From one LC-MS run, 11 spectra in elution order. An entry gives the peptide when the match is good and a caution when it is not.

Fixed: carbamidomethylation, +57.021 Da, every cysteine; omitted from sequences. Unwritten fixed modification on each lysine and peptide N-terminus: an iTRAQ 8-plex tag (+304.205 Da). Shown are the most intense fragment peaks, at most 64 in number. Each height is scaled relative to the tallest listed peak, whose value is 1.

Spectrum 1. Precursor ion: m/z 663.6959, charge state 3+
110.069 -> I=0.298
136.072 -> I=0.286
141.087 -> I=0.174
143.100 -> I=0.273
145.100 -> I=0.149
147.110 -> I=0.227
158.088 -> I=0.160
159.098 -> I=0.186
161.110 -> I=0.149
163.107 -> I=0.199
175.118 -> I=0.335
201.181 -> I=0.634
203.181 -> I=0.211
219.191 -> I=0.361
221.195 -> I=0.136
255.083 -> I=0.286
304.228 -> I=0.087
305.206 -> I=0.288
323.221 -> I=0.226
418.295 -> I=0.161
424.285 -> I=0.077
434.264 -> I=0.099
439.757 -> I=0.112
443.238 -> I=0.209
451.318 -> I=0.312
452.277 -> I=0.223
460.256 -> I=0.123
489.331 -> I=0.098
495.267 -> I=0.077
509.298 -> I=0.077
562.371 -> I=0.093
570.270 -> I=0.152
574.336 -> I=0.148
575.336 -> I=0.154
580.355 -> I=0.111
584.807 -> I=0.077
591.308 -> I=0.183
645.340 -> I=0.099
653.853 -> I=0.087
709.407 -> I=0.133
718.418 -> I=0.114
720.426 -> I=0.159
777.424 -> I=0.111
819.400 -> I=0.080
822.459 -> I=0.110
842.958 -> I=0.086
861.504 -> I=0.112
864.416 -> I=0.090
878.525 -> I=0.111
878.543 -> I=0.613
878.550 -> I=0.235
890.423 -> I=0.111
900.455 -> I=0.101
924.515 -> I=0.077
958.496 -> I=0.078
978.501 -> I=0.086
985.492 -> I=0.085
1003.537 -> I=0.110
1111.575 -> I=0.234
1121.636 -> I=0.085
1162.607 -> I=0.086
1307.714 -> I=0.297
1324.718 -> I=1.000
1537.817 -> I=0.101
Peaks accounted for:
175.118  y(1)+
878.543  y(5)+
1121.636  y(7)+
1537.817  y(11)+
452.277  b(1)+
1111.575  b(7)+
861.504  y(5)-NH3+
978.501  b(6)-H2O+
424.285  a(1)+
Best match: FLSSEQDPSSKR (0.90)

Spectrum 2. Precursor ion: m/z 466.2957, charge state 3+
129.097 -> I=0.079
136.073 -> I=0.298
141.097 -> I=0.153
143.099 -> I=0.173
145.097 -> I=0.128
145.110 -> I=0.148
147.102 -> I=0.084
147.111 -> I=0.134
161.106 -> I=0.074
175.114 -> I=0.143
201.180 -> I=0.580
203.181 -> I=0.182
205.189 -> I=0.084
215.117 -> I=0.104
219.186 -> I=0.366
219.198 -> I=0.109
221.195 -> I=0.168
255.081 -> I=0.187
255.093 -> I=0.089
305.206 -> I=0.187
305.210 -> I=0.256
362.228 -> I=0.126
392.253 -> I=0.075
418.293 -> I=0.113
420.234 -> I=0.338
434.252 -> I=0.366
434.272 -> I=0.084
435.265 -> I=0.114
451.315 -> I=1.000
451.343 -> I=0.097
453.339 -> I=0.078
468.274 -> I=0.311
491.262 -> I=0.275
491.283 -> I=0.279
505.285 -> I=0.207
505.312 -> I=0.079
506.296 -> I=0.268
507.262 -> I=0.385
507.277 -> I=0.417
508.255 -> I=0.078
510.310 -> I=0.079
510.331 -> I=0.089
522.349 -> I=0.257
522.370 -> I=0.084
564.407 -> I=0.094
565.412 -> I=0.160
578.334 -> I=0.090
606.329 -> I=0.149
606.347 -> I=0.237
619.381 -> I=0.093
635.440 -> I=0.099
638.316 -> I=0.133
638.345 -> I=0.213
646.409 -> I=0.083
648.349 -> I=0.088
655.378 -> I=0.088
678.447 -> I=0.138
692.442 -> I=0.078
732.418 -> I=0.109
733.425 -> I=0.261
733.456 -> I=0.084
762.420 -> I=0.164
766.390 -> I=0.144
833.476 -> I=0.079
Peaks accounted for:
451.315  y(1)+
564.407  y(2)+
635.440  y(3)+
392.253  b(1)+
507.277  b(2)+
606.347  b(3)+
762.420  b(5)+
833.476  b(6)+
Best match: SDVVGALK (0.55); or other (0.45)

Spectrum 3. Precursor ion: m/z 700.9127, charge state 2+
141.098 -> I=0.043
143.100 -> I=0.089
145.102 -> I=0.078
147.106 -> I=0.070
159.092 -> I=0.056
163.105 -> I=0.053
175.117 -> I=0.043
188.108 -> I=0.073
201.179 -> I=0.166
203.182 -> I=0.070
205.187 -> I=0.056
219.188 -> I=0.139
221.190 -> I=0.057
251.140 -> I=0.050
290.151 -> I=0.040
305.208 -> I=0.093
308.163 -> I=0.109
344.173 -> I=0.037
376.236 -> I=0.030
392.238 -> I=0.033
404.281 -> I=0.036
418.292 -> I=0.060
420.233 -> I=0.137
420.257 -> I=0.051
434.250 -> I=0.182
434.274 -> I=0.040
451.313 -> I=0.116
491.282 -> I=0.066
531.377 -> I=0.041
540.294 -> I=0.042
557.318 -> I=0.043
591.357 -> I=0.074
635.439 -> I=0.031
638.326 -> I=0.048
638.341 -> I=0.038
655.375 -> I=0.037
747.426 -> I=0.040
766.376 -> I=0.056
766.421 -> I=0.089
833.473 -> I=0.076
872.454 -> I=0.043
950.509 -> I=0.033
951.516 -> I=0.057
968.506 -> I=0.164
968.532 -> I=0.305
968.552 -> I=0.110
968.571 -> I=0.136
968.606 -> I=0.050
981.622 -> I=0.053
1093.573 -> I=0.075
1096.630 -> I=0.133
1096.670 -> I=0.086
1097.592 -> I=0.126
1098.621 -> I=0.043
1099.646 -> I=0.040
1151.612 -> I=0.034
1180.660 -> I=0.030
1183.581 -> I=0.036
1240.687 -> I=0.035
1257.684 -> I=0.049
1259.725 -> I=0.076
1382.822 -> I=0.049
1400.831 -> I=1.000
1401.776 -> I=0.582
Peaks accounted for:
451.313  y(1)+
635.439  y(3)+
981.622  y(6)+
420.233  b(1)+
491.282  b(2)+
638.341  b(3)+
950.509  b(6)+
392.238  a(1)+
1400.831  prec+
305.208  whole tag
Best match: DAFQLAK (0.90)

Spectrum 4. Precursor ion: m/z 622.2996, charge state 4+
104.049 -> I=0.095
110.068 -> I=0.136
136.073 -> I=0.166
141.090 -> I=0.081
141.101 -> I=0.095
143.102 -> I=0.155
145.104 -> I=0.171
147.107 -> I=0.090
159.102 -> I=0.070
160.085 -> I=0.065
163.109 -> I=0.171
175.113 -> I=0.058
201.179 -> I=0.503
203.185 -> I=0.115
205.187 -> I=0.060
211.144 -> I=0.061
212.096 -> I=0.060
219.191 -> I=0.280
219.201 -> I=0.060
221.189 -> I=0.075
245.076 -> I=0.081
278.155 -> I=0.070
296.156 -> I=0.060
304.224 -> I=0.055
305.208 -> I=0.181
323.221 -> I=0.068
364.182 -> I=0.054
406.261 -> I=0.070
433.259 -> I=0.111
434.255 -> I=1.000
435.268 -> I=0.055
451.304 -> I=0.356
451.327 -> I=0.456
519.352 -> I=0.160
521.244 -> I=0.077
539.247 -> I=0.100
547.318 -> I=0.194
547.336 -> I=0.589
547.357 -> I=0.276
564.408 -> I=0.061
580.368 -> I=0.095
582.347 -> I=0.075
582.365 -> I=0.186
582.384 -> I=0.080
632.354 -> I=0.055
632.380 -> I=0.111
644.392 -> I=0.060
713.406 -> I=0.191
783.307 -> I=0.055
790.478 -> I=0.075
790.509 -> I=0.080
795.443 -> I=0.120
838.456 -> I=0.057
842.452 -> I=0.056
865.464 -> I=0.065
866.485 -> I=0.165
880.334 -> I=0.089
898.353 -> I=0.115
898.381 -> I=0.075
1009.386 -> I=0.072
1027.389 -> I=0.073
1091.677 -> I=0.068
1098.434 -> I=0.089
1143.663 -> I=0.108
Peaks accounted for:
451.327  y(1)+
582.365  y(2)+
713.406  y(3)+
842.452  y(4)+
434.255  b(1)+
547.336  b(2)+
644.392  b(3)+
406.261  a(1)+
519.352  a(2)+
539.247  PPTQD internal
Best match: EIPPTQDEDDEAEMMK (0.90)

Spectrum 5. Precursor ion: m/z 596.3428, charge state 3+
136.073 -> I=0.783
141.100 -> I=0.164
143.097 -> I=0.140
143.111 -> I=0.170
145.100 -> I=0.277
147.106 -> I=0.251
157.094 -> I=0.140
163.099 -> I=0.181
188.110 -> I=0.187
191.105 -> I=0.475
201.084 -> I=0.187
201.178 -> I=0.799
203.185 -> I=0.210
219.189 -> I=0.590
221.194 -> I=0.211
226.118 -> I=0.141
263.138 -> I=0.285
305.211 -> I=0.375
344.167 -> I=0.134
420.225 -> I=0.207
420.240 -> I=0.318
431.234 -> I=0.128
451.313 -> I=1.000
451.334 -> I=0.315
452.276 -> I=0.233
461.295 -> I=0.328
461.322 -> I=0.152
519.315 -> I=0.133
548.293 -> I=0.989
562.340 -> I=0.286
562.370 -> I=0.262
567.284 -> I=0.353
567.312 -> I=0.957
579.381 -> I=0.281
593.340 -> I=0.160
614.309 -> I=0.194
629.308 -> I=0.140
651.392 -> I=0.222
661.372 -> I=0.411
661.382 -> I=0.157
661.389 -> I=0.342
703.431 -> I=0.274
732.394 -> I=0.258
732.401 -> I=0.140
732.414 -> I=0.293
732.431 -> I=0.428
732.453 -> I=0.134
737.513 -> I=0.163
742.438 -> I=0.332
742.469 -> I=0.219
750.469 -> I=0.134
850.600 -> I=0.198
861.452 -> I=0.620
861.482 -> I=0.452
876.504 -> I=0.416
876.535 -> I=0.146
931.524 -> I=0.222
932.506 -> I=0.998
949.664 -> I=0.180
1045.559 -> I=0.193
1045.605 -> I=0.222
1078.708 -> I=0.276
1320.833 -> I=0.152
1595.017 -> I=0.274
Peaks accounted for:
451.313  y(1)+
579.381  y(2)+
742.438  y(3)+
420.240  b(1)+
548.293  b(2)+
661.382  b(3)+
732.414  b(4)+
861.452  b(5)+
932.506  b(6)+
562.340  y(2)-NH3+
305.211  whole tag
Best match: DQLAEALYQK (0.99)

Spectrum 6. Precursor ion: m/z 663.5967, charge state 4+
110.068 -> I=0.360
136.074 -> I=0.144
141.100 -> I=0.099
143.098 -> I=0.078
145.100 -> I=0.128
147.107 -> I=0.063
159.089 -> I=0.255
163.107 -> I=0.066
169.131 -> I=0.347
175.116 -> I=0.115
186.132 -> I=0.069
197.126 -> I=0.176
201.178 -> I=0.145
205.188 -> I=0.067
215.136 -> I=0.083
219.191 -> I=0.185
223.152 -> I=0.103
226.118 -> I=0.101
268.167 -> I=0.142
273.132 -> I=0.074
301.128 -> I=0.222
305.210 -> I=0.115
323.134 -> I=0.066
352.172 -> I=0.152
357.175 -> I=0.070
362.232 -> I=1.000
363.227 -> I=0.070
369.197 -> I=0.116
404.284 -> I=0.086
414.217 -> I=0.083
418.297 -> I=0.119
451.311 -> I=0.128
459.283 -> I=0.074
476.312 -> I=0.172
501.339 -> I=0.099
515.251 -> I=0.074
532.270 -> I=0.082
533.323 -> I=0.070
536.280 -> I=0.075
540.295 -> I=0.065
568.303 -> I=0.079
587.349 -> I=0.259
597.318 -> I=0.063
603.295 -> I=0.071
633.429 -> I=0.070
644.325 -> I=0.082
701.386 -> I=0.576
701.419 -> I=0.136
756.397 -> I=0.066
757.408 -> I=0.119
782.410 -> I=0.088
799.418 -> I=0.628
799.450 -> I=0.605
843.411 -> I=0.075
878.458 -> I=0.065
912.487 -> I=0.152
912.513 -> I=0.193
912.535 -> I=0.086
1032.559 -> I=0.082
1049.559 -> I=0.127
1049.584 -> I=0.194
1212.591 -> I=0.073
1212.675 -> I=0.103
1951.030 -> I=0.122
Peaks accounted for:
175.116  y(1)+
369.197  y(3)+
532.270  y(4)+
603.295  y(5)+
799.418  y(7)+
912.513  y(8)+
1049.559  y(9)+
1951.030  y(16)+
362.232  b(1)+
459.283  b(2)+
587.349  b(3)+
701.386  b(4)+
352.172  y(3)-NH3+
782.410  y(7)-NH3+
169.131  PV-CO internal
197.126  PV internal
226.118  PQ internal
273.132  NW-CO internal
301.128  NW internal
357.175  LEN internal
536.280  PQNPV internal
110.068  imm H
136.074  imm Y
159.089  imm W
305.210  whole tag
Best match: GPQNPVLENWYHLPVAYHGR (0.99)

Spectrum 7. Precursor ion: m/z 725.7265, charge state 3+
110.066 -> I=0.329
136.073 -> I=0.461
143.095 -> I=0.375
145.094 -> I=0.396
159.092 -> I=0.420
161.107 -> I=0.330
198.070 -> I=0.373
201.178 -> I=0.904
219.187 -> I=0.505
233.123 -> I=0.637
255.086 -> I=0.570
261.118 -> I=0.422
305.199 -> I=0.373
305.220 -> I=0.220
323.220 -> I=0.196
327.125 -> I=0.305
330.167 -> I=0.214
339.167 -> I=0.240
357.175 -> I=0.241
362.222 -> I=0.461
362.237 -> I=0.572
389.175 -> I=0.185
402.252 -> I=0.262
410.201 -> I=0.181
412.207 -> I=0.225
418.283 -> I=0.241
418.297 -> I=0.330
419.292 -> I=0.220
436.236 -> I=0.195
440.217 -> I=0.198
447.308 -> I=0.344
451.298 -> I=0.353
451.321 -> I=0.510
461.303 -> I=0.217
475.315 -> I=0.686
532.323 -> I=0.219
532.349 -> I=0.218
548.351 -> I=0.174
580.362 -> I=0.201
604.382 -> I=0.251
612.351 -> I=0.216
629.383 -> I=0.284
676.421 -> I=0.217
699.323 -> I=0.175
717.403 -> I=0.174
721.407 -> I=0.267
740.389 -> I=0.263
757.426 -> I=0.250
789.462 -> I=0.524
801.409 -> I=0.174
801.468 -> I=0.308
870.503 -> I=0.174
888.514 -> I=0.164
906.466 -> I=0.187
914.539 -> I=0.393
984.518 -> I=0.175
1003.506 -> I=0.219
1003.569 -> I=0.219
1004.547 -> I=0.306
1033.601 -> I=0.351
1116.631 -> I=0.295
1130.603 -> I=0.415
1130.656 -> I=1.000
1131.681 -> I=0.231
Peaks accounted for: -
Best match: not identified

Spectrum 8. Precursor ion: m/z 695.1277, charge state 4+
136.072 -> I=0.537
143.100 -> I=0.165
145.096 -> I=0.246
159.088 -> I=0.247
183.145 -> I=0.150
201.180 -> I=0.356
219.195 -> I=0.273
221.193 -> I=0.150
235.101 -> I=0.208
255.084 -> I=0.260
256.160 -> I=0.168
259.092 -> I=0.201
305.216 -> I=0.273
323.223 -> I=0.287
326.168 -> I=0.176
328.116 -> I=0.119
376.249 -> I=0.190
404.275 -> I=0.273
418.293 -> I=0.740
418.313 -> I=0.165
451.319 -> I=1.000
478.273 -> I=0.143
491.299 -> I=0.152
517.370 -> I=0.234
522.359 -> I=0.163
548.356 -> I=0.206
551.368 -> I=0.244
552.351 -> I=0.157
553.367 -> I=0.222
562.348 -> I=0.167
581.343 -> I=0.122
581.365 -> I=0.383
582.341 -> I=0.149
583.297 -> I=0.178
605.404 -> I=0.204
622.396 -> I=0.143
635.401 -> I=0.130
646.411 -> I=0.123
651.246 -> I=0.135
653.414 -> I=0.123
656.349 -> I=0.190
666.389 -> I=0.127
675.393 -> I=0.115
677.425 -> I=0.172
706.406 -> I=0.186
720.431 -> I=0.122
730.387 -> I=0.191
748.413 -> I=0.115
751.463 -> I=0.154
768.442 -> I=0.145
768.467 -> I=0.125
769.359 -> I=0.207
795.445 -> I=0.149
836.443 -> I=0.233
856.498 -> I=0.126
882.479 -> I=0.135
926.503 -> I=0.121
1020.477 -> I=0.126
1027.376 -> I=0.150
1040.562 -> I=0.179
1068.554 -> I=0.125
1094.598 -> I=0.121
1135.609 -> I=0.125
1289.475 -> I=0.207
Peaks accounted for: -
Best match: no reliable match

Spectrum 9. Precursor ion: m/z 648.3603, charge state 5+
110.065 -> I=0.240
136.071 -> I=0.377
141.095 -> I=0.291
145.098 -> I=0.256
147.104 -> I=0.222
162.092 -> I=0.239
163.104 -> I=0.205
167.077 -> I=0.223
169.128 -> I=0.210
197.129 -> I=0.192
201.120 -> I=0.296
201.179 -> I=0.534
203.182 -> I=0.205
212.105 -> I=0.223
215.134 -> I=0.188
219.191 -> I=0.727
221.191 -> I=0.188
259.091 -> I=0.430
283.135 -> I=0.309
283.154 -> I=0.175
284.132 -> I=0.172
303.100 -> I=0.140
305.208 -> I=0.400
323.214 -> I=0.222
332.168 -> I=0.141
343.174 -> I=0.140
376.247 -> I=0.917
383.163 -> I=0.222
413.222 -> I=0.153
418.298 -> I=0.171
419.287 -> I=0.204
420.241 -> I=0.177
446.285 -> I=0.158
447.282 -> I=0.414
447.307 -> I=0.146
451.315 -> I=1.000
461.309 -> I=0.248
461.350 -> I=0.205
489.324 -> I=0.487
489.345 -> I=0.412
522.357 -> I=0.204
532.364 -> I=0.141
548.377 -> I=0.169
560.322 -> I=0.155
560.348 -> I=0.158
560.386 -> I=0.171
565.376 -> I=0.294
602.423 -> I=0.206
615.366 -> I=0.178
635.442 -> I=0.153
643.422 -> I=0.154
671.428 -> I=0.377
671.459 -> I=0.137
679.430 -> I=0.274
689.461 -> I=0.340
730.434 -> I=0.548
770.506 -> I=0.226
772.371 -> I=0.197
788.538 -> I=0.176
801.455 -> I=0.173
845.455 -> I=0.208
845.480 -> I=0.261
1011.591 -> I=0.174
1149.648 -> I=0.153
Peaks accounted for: -
Best match: none found

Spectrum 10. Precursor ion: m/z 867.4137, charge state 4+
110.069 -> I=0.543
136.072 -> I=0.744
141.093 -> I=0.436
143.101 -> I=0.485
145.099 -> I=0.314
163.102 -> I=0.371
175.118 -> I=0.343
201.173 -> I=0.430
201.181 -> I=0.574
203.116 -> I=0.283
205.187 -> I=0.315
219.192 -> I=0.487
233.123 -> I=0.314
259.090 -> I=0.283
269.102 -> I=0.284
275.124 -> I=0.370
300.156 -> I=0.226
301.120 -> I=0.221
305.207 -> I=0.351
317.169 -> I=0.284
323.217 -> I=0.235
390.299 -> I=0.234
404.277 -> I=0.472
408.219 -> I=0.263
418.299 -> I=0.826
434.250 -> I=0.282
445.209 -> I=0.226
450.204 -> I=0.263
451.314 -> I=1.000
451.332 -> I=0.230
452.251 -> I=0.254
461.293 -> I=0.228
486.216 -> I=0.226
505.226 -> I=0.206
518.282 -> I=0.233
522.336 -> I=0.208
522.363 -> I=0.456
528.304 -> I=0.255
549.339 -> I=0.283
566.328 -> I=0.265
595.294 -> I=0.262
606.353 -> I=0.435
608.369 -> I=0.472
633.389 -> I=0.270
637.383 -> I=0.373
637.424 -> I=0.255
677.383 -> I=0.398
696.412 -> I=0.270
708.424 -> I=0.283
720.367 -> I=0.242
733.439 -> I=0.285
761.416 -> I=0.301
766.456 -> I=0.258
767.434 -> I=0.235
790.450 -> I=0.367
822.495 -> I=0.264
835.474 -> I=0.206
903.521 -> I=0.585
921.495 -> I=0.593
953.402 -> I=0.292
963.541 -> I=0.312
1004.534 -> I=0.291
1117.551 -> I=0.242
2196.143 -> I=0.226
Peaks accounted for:
451.314  y(1)+
522.363  y(2)+
637.383  y(3)+
708.424  y(4)+
418.299  b(1)+
549.339  b(2)+
606.353  b(3)+
921.495  b(6)+
390.299  a(1)+
110.069  imm H
Best match: LMGLDSPLLSTIHHMMDMSDDNADAK (0.90)

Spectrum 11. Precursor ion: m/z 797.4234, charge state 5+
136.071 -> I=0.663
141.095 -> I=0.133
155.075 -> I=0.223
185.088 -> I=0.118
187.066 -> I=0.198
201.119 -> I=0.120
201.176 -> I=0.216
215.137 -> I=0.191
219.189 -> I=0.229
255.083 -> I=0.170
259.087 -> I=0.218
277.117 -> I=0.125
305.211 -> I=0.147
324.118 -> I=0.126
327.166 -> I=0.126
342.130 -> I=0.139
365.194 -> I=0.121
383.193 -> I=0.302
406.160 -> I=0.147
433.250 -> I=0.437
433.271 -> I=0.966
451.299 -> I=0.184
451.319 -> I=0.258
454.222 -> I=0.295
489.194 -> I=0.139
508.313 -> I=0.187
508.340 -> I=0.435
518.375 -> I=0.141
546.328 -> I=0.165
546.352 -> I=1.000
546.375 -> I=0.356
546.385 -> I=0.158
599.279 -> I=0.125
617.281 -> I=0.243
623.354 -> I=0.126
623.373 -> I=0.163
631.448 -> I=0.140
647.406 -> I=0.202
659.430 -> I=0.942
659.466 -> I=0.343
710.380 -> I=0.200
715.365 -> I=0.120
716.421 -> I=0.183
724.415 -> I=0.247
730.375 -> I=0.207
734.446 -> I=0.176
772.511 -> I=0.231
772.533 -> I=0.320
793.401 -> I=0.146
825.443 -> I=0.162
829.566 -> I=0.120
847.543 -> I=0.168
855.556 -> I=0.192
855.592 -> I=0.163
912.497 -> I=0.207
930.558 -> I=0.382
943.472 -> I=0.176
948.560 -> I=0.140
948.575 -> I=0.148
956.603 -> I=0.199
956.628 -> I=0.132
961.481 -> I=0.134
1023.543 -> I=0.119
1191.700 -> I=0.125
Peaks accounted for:
451.319  y(1)+
508.340  y(2)+
623.373  y(3)+
724.415  y(4)+
912.497  y(6)+
433.271  b(1)+
546.352  b(2)+
659.430  b(3)+
772.533  b(4)+
1023.543  y(7)-NH3+
855.556  b(5)-H2O+
956.603  b(6)-H2O+
631.448  a(3)+
406.160  FEE internal
305.211  whole tag
Best match: QLLLTTPGLGEYISGSILFEETLYQSTTDGK (0.90)

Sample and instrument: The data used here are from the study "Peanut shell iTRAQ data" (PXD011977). Taxonomy: Arachis hypogaea. Sample details: run type: fraction series; material: shell; extract: high-pH reversed-phase peptide fraction; itraq channels: mixed treatment conditions. Proteins were digested with trypsin. Acquisition was done on TripleTOF 5600.